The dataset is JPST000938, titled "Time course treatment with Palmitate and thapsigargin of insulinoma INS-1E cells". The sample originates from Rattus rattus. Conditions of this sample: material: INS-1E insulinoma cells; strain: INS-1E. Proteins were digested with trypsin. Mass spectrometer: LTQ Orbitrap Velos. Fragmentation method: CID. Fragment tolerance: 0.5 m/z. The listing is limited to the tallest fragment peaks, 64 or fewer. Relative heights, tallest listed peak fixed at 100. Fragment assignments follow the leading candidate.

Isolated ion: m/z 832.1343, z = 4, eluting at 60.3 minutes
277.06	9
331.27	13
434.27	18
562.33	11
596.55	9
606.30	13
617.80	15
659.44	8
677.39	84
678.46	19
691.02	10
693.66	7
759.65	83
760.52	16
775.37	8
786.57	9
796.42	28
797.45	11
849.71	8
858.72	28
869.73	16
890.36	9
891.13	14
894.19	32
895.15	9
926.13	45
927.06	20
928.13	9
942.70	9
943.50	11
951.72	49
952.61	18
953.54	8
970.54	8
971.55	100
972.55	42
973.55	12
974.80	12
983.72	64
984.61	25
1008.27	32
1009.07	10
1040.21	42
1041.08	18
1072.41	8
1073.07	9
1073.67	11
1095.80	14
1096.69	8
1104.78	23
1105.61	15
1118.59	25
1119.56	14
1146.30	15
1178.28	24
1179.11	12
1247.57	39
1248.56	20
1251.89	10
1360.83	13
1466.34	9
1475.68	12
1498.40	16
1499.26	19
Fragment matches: [(331.27, "y2+"), (606.30, "y4+"), (691.02, "y11++"), (759.65, "y12++"), (890.36, "y14++"), (926.13, "y15++"), (617.80, "y15+++"), (983.72, "y16++"), (1040.21, "y17++"), (693.66, "y17+++"), (1104.78, "y18++"), (1178.28, "y19++"), (1251.89, "y20++"), (434.27, "b1+"), (562.33, "b2+"), (677.39, "b3+"), (971.55, "b5+"), (1118.59, "b6+"), (1247.57, "b7+"), (1475.68, "b9+"), (1498.40, "b22++"), (775.37, "y6-NH3+"), (659.44, "b3-H2O+"), (796.42, "a4+"), (943.50, "a5+"), (1360.83, "b20++ or b8+"), (678.46, "b3+ isotope"), (972.55, "b5+ isotope"), (1119.56, "b6+ isotope"), (1248.56, "b7+ isotope")]
Best hit: [iTRAQ8plex]-EQDFFFELDAM[Oxidation]DHLQSFIADC[Carbamidomethyl]DRR
Conf.: 99%
Close rivals: nothing close
Modifications: an iTRAQ 8-plex tag on the N-terminus, oxidation on M11 and carbamidomethylation on C21; Elemental formula: C138[13C]7H213N38[15N]O47S2